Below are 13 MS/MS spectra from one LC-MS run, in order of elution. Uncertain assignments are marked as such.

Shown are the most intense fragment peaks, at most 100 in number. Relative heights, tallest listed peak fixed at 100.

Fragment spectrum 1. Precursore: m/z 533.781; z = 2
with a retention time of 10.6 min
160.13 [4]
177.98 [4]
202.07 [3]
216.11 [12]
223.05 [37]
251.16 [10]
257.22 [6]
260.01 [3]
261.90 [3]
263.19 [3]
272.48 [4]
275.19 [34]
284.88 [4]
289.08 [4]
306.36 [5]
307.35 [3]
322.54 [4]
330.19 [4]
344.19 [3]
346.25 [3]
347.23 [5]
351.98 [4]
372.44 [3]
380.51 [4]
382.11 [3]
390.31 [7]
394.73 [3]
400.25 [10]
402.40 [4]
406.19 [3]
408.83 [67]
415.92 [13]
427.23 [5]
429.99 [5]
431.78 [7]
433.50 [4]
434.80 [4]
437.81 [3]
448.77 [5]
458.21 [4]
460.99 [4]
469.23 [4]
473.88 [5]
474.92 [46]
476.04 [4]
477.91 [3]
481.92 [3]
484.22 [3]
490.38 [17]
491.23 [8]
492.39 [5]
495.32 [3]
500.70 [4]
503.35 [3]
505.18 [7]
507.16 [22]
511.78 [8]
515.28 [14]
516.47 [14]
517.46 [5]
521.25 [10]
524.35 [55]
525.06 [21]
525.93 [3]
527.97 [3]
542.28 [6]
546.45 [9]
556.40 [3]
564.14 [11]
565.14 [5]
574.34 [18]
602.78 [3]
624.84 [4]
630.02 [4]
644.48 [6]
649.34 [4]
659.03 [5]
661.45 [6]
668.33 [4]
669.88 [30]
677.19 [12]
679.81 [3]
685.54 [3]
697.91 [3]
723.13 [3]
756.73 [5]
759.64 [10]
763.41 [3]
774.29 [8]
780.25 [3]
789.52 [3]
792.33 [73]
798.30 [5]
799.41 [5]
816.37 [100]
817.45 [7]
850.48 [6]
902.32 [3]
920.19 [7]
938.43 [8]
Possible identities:
#1 SYGGQALDKK (prob. 99%)
Annotated peaks: y_8 at 816.37, b_8 at 792.33, y_8++ at 408.83, prec-H2O++ at 524.35, a_2 at 223.05, y_2 at 275.19, y_5 at 574.34, y_9++ at 490.38, b_7 at 677.19, b_6 at 564.14, b_2 at 251.16, y_7 at 759.64, b_8-H2O at 774.29, y_8 M+1 at 817.45, y_3 at 390.31, b_6 M+1 at 565.14, y_4 at 503.35

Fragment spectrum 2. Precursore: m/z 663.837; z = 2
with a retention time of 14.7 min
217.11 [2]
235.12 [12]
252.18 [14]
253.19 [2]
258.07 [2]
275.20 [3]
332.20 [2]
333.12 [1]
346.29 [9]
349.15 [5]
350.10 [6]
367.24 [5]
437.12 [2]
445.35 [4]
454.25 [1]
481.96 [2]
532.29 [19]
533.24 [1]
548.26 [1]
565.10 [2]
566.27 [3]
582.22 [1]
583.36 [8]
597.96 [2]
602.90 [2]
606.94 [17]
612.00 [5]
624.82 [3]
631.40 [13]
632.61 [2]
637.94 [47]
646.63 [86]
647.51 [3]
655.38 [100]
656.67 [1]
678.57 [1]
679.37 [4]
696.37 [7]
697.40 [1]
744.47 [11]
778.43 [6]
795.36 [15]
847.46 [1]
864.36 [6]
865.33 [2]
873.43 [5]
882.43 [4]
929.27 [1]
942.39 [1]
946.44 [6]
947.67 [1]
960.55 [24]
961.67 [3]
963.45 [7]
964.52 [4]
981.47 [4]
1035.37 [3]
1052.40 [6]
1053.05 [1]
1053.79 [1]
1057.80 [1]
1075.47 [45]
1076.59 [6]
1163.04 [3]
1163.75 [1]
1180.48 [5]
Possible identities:
#1 NHDSEIVSVAQK (prob. 99%)
Annotated peaks: y_10 at 1075.47, y_9 at 960.55, y_5 at 532.29, y_11++ at 606.94, b_7 at 795.36, b_2 at 252.18, y_6 at 631.40, b_2-NH3 at 235.12, y_7 at 744.47, y_3 at 346.29, b_5 at 583.36, b_6 at 696.37, b_9-H2O at 963.45, b_3-NH3 at 350.10, b_7-NH3 at 778.43, y_10 M+1 at 1076.59, b_8-H2O at 864.36, b_10 at 1052.40, b_11 at 1180.48, b_3 at 367.24, b_3-H2O at 349.15, y_8 at 873.43, b_8 at 882.43, y_4 at 445.35, b_9 at 981.47, b_6-NH3 at 679.37, b_5-NH3 at 566.27, b_10-NH3 at 1035.37, y_9 M+1 at 961.67, y_2 at 275.20, y_2-NH3 at 258.07, b_4-NH3 at 437.12, b_6 M+1 at 697.40, y_5 M+1 at 533.24

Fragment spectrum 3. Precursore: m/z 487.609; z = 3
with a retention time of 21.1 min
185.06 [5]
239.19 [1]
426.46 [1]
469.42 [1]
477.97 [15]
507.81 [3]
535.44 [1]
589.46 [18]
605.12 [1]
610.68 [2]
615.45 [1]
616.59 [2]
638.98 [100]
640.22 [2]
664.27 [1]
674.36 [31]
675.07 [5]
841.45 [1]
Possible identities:
#1 IAVYANLTQDKPK (prob. 90%)
Annotated peaks: y_11++ at 638.98, y_12++ at 674.36, y_10++ at 589.46, b_2 at 185.06, y_9++ at 507.81

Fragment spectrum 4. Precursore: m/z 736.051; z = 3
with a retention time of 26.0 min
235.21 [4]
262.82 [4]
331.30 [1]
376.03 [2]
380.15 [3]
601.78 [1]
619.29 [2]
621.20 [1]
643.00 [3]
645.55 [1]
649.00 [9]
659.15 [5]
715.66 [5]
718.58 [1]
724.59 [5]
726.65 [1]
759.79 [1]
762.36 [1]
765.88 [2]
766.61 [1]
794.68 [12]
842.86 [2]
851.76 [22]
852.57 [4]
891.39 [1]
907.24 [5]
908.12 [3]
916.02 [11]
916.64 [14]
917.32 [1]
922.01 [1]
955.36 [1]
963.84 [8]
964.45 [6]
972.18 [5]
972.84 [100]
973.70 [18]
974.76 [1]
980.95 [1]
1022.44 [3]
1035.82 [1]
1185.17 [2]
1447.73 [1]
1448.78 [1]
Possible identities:
#1 YVLENGTINTNLN(deam)NKEQLK (prob. 55%)
#2 YVLENGTINTN(deam)LNNKEQLK (prob. 25%)
#3 YVLENGTIN(deam)TNLNNKEQLK (prob. 10%)
The site of the modification is ambiguous.
Annotated peaks, taking the likeliest candidate: y_17++ at 972.84, y_15++ at 851.76, y_14++ at 794.68, y_16++ at 916.02, y_17+++ at 649.00, y_17-NH3++ or y_17-H2O++ at 963.84, b_13++ at 724.59, b_2 at 262.82, y_6++ at 380.15, y_13++ at 765.88, b_3 at 376.03

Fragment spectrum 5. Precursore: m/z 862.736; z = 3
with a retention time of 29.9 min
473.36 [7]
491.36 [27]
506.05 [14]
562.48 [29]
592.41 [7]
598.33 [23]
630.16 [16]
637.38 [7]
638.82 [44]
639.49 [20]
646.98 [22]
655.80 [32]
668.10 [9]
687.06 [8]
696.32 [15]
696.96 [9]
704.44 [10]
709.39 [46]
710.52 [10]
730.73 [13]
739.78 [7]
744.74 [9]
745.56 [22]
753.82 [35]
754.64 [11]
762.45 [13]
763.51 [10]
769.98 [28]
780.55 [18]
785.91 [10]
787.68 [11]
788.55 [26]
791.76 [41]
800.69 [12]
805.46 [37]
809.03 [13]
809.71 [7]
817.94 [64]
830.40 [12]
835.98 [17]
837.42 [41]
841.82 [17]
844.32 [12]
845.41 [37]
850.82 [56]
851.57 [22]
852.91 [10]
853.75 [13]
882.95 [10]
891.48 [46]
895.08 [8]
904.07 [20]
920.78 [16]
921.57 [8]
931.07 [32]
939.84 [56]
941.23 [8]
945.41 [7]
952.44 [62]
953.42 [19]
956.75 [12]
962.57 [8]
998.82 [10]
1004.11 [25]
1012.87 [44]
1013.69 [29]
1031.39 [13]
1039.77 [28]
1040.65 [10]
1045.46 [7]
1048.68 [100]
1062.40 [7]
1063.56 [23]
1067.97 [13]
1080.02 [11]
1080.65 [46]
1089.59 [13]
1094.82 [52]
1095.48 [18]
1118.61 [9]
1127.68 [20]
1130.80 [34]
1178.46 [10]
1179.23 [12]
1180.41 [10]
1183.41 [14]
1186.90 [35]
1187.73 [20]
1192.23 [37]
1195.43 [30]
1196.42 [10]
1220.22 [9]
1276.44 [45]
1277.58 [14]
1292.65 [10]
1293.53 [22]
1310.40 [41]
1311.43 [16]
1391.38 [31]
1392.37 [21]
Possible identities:
#1 QVHVQNVGWM(ox)DPVQDGAFAGTEGK (prob. 90%)
#2 QVHVQNVGW(ox)MDPVQDGAFAGTEGK (prob. 10%)
The site of the modification is ambiguous.
Annotated peaks, taking the likeliest candidate: b_19++ or b_9 at 1048.68, b_14++ at 817.94, y_10 at 952.44, b_17++ at 939.84, y_17++ at 891.48, y_11 at 1080.65, y_7 at 709.39, y_13 at 1276.44, b_18++ at 1012.87, y_13++ at 638.82, y_9 at 837.42, b_7 at 805.46, b_22++ at 1192.23, b_13++ at 753.82, b_11++ at 655.80, b_10 at 1195.43, y_6 at 562.48, y_15++ at 769.98, y_5 at 491.36, b_10++ at 598.33, b_11-NH3 at 1293.53, b_21++ at 1127.68, b_16++ at 904.07, y_10 M+1 at 953.42, y_8 at 780.55, y_14++ at 696.32, y_13 M+1 at 1277.58, b_11-H2O at 1292.65, b_10 M+1 at 1196.42, b_12++ at 704.44, y_7 M+1 at 710.52, y_18++ at 941.23, b_16-H2O++ at 895.08, y_5-H2O at 473.36, b_5 at 592.41

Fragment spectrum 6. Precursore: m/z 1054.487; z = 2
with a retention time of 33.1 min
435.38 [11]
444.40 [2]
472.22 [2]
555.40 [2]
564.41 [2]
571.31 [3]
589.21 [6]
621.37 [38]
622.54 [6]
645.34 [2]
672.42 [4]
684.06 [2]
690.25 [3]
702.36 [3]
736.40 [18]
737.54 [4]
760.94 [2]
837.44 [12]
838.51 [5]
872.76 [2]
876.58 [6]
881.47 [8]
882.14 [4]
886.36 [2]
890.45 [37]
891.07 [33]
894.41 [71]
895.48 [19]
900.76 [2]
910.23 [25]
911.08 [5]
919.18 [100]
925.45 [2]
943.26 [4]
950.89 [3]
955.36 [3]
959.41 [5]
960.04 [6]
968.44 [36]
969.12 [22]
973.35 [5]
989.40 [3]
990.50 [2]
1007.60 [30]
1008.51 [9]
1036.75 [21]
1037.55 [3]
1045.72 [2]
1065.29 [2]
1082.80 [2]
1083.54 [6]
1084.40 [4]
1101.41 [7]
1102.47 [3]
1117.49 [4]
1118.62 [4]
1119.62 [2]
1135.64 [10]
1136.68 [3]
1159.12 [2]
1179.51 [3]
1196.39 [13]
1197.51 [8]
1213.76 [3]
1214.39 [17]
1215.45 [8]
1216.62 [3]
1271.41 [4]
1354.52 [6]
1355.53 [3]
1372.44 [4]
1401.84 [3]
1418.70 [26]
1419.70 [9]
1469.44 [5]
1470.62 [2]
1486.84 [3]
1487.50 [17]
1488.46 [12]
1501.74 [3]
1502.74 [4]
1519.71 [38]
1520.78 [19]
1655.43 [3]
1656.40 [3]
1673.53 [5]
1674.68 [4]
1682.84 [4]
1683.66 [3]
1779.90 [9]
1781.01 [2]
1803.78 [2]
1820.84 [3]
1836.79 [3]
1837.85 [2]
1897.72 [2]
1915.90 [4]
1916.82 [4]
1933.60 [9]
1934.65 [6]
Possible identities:
#1 GDVGPYTN(-nh3)GEQLGTDGEFLR (prob. 70%)
#2 something else (prob. 30%)
Annotated peaks: y_17++ at 919.18, y_8 at 894.41, y_14 at 1519.71, y_5 at 621.37, y_16++ at 890.45, y_18++ at 968.44, y_9 at 1007.60, y_13 at 1418.70, y_17-H2O++ at 910.23, y_8 M+1 at 895.48, y_14 M+1 at 1520.78, y_6 at 736.40, b_12 at 1214.39, b_15 at 1487.50, b_12-H2O at 1196.39, b_15 M+1 at 1488.46, y_7 at 837.44, y_3 at 435.38, y_10 at 1135.64, y_13 M+1 at 1419.70, y_16 at 1779.90, b_19 at 1933.60, y_9 M+1 at 1008.51, y_16-H2O++ at 881.47, b_12 M+1 at 1215.45, b_11 at 1101.41, y_8-H2O at 876.58, y_5 M+1 at 622.54, b_14-H2O at 1354.52, b_19 M+1 at 1934.65, b_6 at 589.21, b_11-H2O at 1083.54, b_17 at 1673.53, y_7 M+1 at 838.51, b_10 at 973.35, b_13 at 1271.41, y_10-NH3 at 1118.62, y_15 at 1682.84, b_17 M+1 at 1674.68, y_14-NH3 at 1502.74, b_14 at 1372.44, y_6 M+1 at 737.54, b_7-H2O at 672.42, b_19-H2O at 1915.90, y_10-H2O at 1117.49, b_10-H2O at 955.36, y_14-H2O at 1501.74, y_10 M+1 at 1136.68, y_17 at 1836.79, b_11 M+1 at 1102.47, b_6-H2O at 571.31, b_18 at 1820.84, y_15 M+1 at 1683.66, b_7 at 690.25, y_16 M+1 at 1781.01, y_4 at 564.41, y_10-NH3 M+1 at 1119.62, b_18-NH3 at 1803.78, y_17 M+1 at 1837.85

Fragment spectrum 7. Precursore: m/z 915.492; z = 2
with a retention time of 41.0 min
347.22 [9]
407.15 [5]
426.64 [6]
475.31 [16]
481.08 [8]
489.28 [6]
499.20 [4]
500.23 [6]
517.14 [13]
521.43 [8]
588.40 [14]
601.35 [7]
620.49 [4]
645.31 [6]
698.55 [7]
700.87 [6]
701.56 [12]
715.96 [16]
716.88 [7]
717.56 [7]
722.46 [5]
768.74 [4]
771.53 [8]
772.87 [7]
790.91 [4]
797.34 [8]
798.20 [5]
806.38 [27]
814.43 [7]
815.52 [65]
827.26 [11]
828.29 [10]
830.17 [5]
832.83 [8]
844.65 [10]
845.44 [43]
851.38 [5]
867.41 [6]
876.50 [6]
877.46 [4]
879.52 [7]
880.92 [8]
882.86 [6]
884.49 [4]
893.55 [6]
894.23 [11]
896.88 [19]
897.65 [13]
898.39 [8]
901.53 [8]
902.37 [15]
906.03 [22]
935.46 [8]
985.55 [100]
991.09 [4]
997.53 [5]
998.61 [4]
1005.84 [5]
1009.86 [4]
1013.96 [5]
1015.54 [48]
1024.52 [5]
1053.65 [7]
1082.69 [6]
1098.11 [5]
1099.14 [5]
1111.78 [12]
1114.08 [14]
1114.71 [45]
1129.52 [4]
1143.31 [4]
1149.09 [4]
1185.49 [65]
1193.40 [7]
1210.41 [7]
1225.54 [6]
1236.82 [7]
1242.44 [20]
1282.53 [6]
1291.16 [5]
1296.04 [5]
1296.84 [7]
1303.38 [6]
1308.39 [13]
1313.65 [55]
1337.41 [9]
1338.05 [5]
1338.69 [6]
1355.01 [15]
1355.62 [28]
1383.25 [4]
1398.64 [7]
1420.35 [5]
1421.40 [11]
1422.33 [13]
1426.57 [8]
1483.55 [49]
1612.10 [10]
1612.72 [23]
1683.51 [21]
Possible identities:
#1 AFQGLQAEGINLLQEAK (prob. 99%)
Annotated peaks: y_9 at 985.55, y_7 at 815.52, y_11 at 1185.49, y_12 at 1313.65, y_14 at 1483.55, b_10 at 1015.54, y_10 at 1114.71, b_8 at 845.44, b_13 at 1355.62, y_15++ at 806.38, b_15 at 1612.72, b_12 at 1242.44, y_4 at 475.31, b_9 at 902.37, y_5 at 588.40, b_5 at 517.14, y_6 at 701.56, b_8-H2O at 827.26, y_3 or b_3 at 347.22, y_7-H2O or y_15-H2O++ at 797.34, y_13 at 1426.57, a_5 at 489.28, b_12-NH3 at 1225.54, b_13-NH3 at 1338.69, b_5-NH3 at 500.23, b_6 at 645.31, b_10-H2O at 997.53, b_5-H2O at 499.20, b_9-H2O at 884.49, b_11 at 1129.52

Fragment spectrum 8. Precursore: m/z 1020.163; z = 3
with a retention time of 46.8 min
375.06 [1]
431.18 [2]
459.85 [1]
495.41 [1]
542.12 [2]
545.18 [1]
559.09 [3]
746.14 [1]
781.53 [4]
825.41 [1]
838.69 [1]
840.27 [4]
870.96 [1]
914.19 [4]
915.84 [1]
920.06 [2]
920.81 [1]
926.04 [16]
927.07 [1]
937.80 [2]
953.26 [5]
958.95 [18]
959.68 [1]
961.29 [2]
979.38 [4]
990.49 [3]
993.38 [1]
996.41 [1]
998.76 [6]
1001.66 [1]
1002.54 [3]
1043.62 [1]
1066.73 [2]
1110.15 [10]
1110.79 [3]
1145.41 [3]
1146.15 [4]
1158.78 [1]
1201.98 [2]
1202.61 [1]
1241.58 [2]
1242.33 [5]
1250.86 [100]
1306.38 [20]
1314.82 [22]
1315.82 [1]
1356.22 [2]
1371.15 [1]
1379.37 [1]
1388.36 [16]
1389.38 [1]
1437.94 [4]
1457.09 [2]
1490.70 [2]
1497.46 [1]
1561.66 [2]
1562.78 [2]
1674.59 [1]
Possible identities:
#1 ALVM(ox)QPLASQEAEIANW(diox)DFALEEVAHK (prob. 85%)
#2 something else (prob. 15%)
Annotated peaks: y_22++ at 1250.86, y_23++ at 1314.82, y_25+++ at 958.95, y_24+++ at 926.04, y_24++ or b_25++ at 1388.36, y_19++ at 1110.15, y_25++ at 1437.94, b_8 at 840.27, y_13++ at 781.53, y_17++ at 1002.54, y_20++ at 1145.41, b_26++ at 1457.09

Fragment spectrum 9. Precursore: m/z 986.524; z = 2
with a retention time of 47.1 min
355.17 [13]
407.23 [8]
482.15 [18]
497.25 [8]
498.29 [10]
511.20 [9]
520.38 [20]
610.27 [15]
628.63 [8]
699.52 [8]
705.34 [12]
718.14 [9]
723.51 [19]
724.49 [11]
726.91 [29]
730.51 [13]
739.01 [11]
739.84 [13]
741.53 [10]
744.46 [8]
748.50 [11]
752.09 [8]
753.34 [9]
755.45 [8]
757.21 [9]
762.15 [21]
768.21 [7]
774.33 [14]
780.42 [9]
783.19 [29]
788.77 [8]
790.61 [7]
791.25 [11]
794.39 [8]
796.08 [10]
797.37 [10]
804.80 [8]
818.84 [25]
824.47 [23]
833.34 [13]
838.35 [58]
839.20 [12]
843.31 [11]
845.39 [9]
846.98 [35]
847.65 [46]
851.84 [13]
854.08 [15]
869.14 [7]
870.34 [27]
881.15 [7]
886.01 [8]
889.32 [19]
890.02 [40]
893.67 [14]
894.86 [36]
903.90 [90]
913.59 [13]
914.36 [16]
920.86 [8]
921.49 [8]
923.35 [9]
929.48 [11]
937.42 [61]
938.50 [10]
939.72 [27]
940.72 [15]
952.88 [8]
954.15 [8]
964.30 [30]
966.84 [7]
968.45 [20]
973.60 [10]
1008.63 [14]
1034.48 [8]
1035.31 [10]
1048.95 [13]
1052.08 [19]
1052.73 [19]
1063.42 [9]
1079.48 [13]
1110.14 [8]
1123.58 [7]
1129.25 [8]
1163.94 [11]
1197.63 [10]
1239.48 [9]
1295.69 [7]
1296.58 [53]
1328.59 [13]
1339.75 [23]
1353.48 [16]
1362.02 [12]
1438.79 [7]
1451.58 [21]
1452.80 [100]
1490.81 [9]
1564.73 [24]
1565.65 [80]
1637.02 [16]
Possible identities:
#1 IPAAEKIDVDEN(deam)GVIAGLF (prob. 95%)
Annotated peaks: b_14 at 1452.80, b_18++ at 903.90, b_15 at 1565.65, b_9 at 937.42, b_8 at 838.35, b_12 at 1296.58, b_17++ at 847.65, y_5 at 520.38, b_7 at 723.51, b_5 at 482.15, b_13 at 1353.48, b_6 at 610.27, b_7-H2O at 705.34, b_8 M+1 at 839.20, y_8 at 791.25, b_7 M+1 at 724.49, y_10 at 1035.31, b_9 M+1 at 938.50, y_14 at 1490.81, y_4 at 407.23, b_10-H2O at 1034.48, y_18-H2O++ at 920.86

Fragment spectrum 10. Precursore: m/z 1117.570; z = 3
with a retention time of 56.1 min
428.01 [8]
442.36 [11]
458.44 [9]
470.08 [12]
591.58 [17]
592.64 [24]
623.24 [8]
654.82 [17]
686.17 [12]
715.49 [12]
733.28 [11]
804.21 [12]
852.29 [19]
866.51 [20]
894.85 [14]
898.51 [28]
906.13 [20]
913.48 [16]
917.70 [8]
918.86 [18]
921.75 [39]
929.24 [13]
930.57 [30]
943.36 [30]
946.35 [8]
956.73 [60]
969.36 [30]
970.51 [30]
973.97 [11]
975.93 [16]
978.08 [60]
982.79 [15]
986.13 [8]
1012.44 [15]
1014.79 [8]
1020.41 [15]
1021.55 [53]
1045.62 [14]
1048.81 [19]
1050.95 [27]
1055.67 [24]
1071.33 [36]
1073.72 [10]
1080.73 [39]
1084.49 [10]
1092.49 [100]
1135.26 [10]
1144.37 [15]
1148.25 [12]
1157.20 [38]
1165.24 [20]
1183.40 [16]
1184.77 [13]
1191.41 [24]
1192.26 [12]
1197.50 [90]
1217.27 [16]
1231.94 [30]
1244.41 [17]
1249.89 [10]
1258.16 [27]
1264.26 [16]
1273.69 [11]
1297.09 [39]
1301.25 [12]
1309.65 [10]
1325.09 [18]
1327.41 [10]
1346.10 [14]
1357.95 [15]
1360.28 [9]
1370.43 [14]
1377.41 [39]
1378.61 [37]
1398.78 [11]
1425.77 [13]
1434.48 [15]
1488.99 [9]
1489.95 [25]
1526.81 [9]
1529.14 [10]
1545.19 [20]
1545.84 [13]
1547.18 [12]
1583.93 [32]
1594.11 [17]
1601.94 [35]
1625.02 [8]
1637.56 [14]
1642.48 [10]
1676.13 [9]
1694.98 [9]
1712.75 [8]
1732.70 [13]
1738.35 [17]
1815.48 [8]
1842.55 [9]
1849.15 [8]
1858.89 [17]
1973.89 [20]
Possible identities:
#1 LASGDM(ox)AAAIKVENTQDQLGEVADALFEIADK isolated at M+1 (prob. 45%)
#2 LASGDM(ox)AAAIKVEN(deam)TQDQLGEVADALFEIADK (prob. 20%)
#3 LASGDM(ox)AAAIKVENTQDQ(deam)LGEVADALFEIADK (prob. 15%)
#4 LASGDM(ox)AAAIKVENTQ(deam)DQLGEVADALFEIADK (prob. 10%)
A deamidated peptide is hard to tell from a heavier isotope of the unmodified one.
Annotated peaks, taking the likeliest candidate: y_10 at 1092.49, b_19-H2O++ at 978.08, y_9 at 1021.55, y_13 at 1377.41, b_31++ at 1601.94, b_18++ at 930.57, b_25++ at 1258.16, y_11 at 1191.41, b_17++ at 866.51, b_30++ at 1545.19, b_23++ at 1165.24, y_22++ at 1217.27, b_11 at 1045.62, y_11 M+1 at 1192.26, b_9 at 804.21, b_8 at 733.28, y_23++ or b_13 at 1273.69

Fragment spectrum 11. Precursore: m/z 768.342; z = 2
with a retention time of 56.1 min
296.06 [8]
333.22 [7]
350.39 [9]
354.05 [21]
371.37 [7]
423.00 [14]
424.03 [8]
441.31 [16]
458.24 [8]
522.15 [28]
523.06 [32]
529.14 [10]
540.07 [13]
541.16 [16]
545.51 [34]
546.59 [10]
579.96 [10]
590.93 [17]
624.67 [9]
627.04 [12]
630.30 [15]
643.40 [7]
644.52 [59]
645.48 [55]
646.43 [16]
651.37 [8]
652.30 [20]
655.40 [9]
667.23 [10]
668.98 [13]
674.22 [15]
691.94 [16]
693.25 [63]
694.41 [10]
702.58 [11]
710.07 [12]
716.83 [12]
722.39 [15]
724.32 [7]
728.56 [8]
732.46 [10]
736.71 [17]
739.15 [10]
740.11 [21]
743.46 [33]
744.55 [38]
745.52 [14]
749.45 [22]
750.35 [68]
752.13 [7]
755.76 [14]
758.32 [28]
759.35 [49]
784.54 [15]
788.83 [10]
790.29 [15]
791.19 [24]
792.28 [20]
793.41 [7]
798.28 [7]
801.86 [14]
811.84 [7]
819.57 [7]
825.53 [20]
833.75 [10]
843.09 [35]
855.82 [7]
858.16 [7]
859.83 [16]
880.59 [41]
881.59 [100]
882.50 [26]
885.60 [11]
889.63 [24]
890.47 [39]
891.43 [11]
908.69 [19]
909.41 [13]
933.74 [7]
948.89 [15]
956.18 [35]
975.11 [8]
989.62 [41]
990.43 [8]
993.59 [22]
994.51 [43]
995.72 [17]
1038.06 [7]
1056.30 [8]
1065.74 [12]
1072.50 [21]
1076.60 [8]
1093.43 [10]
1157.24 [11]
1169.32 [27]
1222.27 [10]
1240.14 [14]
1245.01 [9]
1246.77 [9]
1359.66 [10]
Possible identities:
#1 ADFDMLDTFIANY (prob. 80%)
#2 something else (prob. 20%)
Annotated peaks: b_6 at 693.25, prec-H2O++ at 759.35, y_8 at 956.18, y_7 at 843.09, b_10 at 1169.32, y_5 at 627.04, b_6 M+1 at 694.41, b_5 at 579.96, b_11-H2O at 1222.27, y_2 at 296.06, b_9 at 1056.30, b_9-H2O at 1038.06

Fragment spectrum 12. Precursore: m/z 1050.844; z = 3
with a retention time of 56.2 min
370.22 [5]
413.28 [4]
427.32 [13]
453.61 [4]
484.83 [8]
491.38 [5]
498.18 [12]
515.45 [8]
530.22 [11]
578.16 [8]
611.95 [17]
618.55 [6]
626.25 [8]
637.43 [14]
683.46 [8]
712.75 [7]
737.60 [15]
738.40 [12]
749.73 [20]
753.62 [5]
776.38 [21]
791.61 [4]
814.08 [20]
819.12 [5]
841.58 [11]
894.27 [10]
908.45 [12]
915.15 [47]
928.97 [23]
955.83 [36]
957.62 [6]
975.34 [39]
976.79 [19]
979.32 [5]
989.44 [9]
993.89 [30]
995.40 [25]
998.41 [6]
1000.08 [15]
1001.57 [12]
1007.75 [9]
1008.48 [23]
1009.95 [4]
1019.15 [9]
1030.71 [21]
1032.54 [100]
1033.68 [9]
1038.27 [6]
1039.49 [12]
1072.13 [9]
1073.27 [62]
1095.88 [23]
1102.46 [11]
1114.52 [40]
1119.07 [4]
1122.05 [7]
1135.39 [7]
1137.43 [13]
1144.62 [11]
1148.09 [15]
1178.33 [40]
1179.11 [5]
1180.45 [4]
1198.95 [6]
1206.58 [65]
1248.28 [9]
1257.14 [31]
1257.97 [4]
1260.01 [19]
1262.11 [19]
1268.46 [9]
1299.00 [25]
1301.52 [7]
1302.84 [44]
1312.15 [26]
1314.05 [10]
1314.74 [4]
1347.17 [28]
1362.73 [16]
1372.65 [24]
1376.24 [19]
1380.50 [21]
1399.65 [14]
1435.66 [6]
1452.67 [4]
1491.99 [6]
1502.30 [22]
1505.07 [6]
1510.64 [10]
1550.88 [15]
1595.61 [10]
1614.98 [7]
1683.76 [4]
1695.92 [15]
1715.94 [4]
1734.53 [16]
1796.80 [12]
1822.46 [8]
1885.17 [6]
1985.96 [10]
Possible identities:
#1 ILAETPDTNGSLGC(cam)AISEAIEVAVTTDNC(cam)K isolated at M+1 (prob. 50%)
#2 something else (prob. 50%)
Annotated peaks: b_24++ at 1206.58, b_18++ at 915.15, y_25-H2O++ at 1302.84, b_25++ at 1257.14, b_10-NH3 at 995.40, b_29++ at 1502.30, b_23-H2O++ at 1148.09, y_5 at 637.43, b_4 at 427.32, y_8 at 908.45, b_8 at 841.58, y_9-H2O at 989.44, b_20++ at 1007.75, b_25-H2O++ at 1248.28, b_21++ at 1072.13, b_20-H2O++ at 998.41, b_17-NH3 at 1683.76

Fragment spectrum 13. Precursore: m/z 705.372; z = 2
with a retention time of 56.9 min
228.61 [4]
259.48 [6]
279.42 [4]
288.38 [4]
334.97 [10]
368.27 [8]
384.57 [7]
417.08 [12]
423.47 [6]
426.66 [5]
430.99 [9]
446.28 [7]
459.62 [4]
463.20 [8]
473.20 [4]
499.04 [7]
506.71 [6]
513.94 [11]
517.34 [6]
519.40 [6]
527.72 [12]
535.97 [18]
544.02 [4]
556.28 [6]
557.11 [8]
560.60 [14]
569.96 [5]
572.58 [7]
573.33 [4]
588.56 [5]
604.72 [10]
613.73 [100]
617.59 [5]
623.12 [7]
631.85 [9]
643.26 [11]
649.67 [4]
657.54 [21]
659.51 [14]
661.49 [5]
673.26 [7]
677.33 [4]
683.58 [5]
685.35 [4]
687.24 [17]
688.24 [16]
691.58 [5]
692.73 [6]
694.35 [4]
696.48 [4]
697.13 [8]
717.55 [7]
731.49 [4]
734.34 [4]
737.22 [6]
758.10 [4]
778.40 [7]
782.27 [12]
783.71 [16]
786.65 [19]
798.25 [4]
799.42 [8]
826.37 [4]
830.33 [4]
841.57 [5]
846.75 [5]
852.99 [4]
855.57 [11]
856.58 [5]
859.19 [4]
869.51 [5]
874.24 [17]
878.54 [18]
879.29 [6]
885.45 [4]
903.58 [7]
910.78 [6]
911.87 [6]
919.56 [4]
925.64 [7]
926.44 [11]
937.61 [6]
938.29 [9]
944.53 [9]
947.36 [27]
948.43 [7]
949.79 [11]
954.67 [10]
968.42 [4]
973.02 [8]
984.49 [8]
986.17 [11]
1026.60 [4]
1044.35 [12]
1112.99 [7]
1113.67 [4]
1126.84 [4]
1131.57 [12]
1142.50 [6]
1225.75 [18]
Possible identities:
#1 VESFPSNLVASIF (prob. 55%)
#2 something else (prob. 45%)
Annotated peaks: y_9 at 947.36, y_5 at 535.97, b_8 at 874.24, b_10 at 1044.35, b_11 at 1131.57, b_4 at 463.20, y_9 M+1 at 948.43

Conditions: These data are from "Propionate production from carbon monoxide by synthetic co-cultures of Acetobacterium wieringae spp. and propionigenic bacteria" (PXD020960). The study covers Acetobacterium wieringae and Anaerotignum neopropionicum DSM 3847. Cell pellets lysed in SDS buffer with sonication; 60 µg protein run shortly on SDS-PAGE, lane cut into four slices, reduced, alkylated, in-gel trypsin digested, C18 cleanup; nanoLC C18 reversed phase, LTQ-Orbitrap XL positive mode, data-dependent CID MS/MS, label-free quantitation. The peptides come from proteins digested with trypsin. The experiment used CID for fragmentation. Fragment tolerance: 0.5 m/z.